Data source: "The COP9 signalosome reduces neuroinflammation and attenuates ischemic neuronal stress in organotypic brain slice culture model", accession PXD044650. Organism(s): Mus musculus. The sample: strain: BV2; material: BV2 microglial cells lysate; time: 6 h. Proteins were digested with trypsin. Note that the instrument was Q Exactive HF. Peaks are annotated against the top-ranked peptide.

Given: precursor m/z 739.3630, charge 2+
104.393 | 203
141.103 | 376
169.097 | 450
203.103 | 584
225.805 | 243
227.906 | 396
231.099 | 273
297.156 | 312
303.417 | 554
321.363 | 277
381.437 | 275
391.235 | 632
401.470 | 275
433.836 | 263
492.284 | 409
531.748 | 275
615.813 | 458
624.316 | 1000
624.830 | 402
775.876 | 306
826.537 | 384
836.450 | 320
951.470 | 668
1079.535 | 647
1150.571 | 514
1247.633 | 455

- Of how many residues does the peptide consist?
  The peptide is 14 residues long.

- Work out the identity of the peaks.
    391.235 y3
  492.284 y4
  836.450 y8
  951.470 y9
  1079.535 y10
  1150.571 y11
  1247.633 y12
  624.316 y12 2+
  231.099 b2
  531.748 y10-NH3 2+
  615.813 y12-NH3 2+
  203.103 a2
  141.103 int(PA-CO)
  169.097 int(PA)
  297.156 int(PAQ)

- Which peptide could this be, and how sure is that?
  TEPAQDSSGLTPFK
Assignment confidence: very high, 99%
Alternative assignments: -

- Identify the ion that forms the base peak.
  That peak, m/z 624.316, is y12 2+: the last 12 residues (PAQDSSGLTPFK), charge 2+.

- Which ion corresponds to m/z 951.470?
  Ion: y9. m/z: 951.470. Corresponds to the last 9 residues (DSSGLTPFK), charge 1+.

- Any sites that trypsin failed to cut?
  None present.

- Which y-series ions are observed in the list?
  y3, y4, y8, y9, y10, y11 and y12.